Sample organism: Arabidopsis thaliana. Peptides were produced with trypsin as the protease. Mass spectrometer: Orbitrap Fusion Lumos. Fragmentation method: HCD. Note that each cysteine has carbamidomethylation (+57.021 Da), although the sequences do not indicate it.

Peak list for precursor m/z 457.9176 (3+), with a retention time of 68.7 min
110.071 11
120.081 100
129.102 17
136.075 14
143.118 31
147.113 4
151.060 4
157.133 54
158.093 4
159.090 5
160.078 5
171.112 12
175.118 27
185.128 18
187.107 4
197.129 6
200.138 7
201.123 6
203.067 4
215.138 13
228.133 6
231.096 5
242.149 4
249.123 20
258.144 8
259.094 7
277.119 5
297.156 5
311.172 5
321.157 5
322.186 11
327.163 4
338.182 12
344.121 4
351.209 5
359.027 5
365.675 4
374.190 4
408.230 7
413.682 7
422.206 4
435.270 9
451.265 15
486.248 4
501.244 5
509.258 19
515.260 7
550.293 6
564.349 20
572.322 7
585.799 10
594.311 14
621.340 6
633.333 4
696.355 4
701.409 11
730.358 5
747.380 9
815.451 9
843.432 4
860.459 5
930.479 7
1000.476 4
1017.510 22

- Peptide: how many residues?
  Its length is 12 residues.

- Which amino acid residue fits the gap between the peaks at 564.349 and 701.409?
  With a residue mass of 137.059, histidine (H) matches the gap of 137.060.

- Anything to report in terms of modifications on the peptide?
  No modification to report.

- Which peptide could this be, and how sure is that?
  ALGLSDNHLLYR, 99%

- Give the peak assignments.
  157.133 is a2; 143.118 is internal LG-CO; 175.118 is y1; 1017.510 is y8; 564.349 is y4; 509.258 is y8 2+; 185.128 is b2; 451.265 is y3; 136.075 is Imm-Y; 594.311 is y10 2+; 338.182 is y2; 171.112 is internal LG; 110.071 is Imm-H; 701.409 is y5; 585.799 is y10-NH3 2+; 815.451 is y6; 258.144 is internal GLS; 930.479 is y7; 408.230 is y6 2+; 201.123 is internal LS; 351.209 is y5 2+; 321.157 is y2-NH3; 1000.476 is y8-NH3; 242.149 is b3; 203.067 is internal SD; 158.093 is y1-NH3

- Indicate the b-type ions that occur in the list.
  b2 and b3.

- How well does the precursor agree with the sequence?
  With a calculated m/z of 457.9175, the error comes to +0.2 ppm.

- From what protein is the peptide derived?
  Mitochondrial fission protein ELM1 (ELM1, Q93YN4), residues 52 to 63 (not unique: other genes encoding it, 1).